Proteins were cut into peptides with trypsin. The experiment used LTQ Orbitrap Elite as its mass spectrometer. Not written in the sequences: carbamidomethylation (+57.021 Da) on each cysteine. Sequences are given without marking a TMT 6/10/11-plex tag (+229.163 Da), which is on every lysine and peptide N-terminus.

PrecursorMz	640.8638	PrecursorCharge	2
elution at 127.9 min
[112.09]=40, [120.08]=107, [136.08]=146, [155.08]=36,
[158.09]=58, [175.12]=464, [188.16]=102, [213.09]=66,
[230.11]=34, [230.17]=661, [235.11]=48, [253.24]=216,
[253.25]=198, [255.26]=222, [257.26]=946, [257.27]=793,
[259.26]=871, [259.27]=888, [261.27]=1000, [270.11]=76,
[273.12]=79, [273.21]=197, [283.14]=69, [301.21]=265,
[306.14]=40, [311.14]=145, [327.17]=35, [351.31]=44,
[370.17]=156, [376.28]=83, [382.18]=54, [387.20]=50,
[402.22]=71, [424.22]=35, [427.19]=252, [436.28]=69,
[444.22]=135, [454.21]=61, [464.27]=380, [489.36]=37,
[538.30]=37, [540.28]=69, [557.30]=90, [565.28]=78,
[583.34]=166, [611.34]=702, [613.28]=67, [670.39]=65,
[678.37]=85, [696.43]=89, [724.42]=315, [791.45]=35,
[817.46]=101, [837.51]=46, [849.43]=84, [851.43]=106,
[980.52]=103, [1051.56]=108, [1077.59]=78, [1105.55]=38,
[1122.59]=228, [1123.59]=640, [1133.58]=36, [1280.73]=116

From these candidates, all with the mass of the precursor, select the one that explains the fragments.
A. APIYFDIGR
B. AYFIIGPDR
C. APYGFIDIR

B, i.e. AYFIIGPDR.

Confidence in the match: near certain
Peak annotations:
* 112.09 = imm. R-17
* 120.08 = imm. F
* 136.08 = imm. Y
* 158.09 = y1-17
* 175.12 = y1
* 230.17 = tag ion
* 270.11 = internal GPD
* 273.12 = y2-17
* 273.21 = a1
* 301.21 = b1
* 370.17 = y3-17
* 387.20 = y3
* 424.22 = internal YFI
* 427.19 = y4-17
* 436.28 = a2
* 444.22 = y4
* 464.27 = b2
* 540.28 = y5-17
* 557.30 = y5
* 583.34 = a3
* 611.34 = b3
* 670.39 = y6
* 696.43 = a4
* 724.42 = b4
* 817.46 = y7
* 837.51 = b5
* 980.52 = y8
* 1280.73 = p